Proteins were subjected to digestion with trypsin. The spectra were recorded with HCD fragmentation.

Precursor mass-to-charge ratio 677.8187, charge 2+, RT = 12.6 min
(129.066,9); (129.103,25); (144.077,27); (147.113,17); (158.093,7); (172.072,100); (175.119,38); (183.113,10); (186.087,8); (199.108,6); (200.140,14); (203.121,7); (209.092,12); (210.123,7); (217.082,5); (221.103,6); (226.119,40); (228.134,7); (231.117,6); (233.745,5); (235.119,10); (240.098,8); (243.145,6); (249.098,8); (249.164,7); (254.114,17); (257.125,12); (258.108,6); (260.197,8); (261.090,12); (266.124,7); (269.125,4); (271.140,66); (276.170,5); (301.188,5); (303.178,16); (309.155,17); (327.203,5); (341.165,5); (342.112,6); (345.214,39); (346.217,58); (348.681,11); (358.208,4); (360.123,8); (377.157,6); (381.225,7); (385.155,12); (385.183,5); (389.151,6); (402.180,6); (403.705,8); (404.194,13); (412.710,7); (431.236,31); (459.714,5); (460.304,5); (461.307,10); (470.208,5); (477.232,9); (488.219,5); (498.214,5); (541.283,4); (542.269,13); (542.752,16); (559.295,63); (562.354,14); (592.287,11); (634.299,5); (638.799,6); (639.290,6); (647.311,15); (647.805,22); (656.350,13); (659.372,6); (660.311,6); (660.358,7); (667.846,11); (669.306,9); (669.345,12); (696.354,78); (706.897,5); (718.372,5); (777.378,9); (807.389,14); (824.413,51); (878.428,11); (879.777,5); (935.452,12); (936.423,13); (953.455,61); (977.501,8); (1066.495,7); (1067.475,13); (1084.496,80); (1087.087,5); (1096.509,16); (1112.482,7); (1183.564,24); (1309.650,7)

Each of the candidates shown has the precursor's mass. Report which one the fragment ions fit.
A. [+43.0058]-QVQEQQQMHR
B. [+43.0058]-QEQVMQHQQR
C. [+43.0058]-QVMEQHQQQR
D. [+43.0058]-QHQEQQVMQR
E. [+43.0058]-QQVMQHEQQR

C

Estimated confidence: very strong
Fragment matches: a(1) 144.077, y(1)-NH3 158.093, b(1) 172.072, y(1) 175.119, VM-CO internal 203.121, VM internal 231.117, EQ-H2O internal 240.098, a(2) 243.145, b(2)-NH3 254.114, QQ internal 257.125, EQ internal 258.108, ME internal 261.090, QH internal 266.124, b(2) 271.140, y(2) 303.178, y(5)++ 348.681, b(3)-NH3 385.155, QQQ internal 385.183, MEQ internal 389.151, b(3) 402.180, y(6)-NH3++ 404.194, y(6)++ 412.710, y(3) 431.236, y(7)++ 477.232, VMEQ internal 488.219, y(4)-H2O 541.283, y(4)-NH3 542.269, y(8)++ 542.752, y(4) 559.295, y(9)++ 592.287, precursor-NH3++ 669.306, y(5) 696.354, y(6)-NH3 807.389, y(6) 824.413, y(7)-H2O 935.452, y(7)-NH3 936.423, y(7) 953.455, y(8)-NH3 1067.475, y(8) 1084.496, y(9) 1183.564